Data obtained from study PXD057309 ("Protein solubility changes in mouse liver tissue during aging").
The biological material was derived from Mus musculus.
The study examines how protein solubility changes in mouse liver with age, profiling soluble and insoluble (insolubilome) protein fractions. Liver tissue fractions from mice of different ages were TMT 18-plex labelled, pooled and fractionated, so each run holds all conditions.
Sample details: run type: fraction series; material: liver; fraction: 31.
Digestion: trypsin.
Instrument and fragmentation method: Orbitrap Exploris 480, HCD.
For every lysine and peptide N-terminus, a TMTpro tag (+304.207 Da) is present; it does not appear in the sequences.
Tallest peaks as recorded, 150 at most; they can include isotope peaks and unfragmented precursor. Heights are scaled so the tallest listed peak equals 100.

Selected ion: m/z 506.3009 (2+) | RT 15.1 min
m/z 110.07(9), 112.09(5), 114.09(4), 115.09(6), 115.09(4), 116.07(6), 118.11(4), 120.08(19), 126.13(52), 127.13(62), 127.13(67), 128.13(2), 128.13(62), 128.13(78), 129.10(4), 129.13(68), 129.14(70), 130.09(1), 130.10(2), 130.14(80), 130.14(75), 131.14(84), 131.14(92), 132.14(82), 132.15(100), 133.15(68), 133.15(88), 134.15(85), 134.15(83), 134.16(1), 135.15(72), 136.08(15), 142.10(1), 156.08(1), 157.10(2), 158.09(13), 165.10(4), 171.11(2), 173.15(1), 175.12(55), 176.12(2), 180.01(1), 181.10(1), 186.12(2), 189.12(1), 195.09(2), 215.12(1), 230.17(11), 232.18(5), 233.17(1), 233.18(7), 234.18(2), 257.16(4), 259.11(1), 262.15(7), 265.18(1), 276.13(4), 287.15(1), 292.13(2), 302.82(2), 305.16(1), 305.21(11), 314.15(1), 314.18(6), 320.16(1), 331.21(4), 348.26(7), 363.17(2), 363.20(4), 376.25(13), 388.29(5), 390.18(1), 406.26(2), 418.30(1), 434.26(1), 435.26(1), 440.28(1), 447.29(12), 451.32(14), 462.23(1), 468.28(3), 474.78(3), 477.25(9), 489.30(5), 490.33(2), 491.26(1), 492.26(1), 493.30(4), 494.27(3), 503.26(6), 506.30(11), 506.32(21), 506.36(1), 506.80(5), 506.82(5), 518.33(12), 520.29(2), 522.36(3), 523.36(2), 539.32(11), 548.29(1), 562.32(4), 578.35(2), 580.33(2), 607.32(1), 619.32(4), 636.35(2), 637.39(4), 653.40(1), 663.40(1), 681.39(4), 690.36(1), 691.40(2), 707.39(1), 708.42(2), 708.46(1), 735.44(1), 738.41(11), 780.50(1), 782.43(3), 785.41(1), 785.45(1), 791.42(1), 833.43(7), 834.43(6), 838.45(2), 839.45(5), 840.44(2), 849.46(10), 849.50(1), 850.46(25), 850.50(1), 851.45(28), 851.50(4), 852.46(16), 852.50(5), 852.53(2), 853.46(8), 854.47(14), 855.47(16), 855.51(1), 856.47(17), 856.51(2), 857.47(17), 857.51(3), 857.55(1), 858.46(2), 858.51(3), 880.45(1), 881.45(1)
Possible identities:
1. AAAYGVR | 99%
Modified residues: only the fixed ones
Molecular formula: C39[13C]7H75N11[15N]2O12
Intensity explained: 78%
Bonds covered: 6 of 6
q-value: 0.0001
Protein: Hormone-sensitive lipase (Lipe, P54310)
Neutral mass: 1010.587 Da
Residues the ladder does not order: none
Identified fragments:
112.09,Imm-R-NH3
126.13,reporter
127.13,reporter
127.13,reporter
128.13,reporter
128.13,reporter
128.13,reporter
129.13,reporter
129.14,reporter
130.14,reporter
130.14,reporter
131.14,reporter
131.14,reporter
132.14,reporter
132.15,reporter
133.15,reporter
133.15,reporter
134.15,reporter
134.15,reporter
134.16,reporter
135.15,reporter
136.08,Imm-Y
158.09,y1-NH3
175.12,y1
176.12,y1 13C
257.16,y2-NH3
292.13,internal AYG
305.21,intact tag
314.18,y3-NH3
320.16,internal YGV
331.21,y3
348.26,a1
363.17,internal AAYG
376.25,b1
447.29,b2
477.25,y4-NH3
490.33,a3
494.27,y4
506.30,parent(2+)
518.33,b3
548.29,y5-NH3
619.32,y6-NH3
636.35,y6
653.40,a4
681.39,b4
738.41,b5